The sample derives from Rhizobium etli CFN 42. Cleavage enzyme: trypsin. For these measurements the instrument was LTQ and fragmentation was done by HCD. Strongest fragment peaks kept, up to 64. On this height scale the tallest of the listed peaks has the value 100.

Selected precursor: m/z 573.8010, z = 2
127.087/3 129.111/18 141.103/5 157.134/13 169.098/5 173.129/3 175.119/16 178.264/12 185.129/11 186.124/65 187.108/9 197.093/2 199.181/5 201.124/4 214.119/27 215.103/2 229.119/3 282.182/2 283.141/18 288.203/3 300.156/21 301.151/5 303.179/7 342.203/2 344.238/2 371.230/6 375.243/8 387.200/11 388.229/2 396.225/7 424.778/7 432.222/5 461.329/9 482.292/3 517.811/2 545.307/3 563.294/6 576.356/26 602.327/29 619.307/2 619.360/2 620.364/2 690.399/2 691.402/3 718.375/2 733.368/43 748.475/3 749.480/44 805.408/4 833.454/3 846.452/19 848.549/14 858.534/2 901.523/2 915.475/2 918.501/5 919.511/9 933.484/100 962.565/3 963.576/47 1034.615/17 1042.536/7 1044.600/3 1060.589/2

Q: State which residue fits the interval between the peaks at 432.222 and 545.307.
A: The separation is 113.085, consistent with leucine or isoleucine (L/I) at residue mass 113.084.

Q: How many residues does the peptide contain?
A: The peptide is 11 residues long.

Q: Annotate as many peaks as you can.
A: 175.119 is y(1) | 303.179 is y(3) | 432.222 is y(4) | 545.307 is y(5) | 602.327 is y(6) | 733.368 is y(7) | 846.452 is y(8) | 933.484 is y(9) | 214.119 is b(2) | 301.151 is b(3) | 915.475 is y(9)-H2O | 197.093 is b(2)-NH3 | 283.141 is b(3)-H2O | 396.225 is b(4)-H2O | 186.124 is a(2) | 169.098 is internal VS-H2O | 173.129 is internal SI-CO | 187.108 is internal VS | 201.124 is internal SI | 300.156 is internal GIE

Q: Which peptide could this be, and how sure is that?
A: NVSIMGIEGAR (confidence 99%)

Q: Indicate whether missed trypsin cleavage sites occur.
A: Zero.

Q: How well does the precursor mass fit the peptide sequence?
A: Theory gives m/z 573.8004; the error is then +1.0 ppm.

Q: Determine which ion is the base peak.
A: m/z 933.484 is assigned as y(9), that is, the last 9 residues (SIMGIEGAR), charge 1+.

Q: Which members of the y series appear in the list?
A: y1, y3, y4, y5, y6, y7, y8 and y9.